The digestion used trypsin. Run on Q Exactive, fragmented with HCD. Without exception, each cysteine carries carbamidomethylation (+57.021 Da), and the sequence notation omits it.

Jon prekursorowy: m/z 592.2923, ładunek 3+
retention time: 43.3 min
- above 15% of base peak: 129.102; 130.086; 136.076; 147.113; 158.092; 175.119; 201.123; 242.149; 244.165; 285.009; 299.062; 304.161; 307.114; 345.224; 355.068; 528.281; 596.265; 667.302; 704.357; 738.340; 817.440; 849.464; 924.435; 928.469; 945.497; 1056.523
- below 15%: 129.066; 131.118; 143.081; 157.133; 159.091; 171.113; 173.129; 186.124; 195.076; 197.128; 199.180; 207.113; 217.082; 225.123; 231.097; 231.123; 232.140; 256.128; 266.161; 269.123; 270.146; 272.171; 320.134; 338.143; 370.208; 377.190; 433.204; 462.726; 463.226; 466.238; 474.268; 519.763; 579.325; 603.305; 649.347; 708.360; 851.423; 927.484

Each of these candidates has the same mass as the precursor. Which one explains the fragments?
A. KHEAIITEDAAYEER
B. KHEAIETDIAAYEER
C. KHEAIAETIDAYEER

Candidate B, KHEAIETDIAAYEER.

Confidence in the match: 99%
Fragment matches: y1 +R = 175.119; y2 +E = 304.161; y3 +E = 433.204; y4 +Y = 596.265; y5 +A = 667.302; y6 +A = 738.340; y7 +I = 851.423; b2 +KH = 266.161; b4 +EA = 466.238; b5 +I = 579.325; b6 +E = 708.360; b8 +TD = 924.435; b8²⁺ = 462.726; y1-NH3 = 158.092; b3-H2O = 377.190; int HEA-H2O = 320.134; int HEA = 338.143; Y immonium = 136.076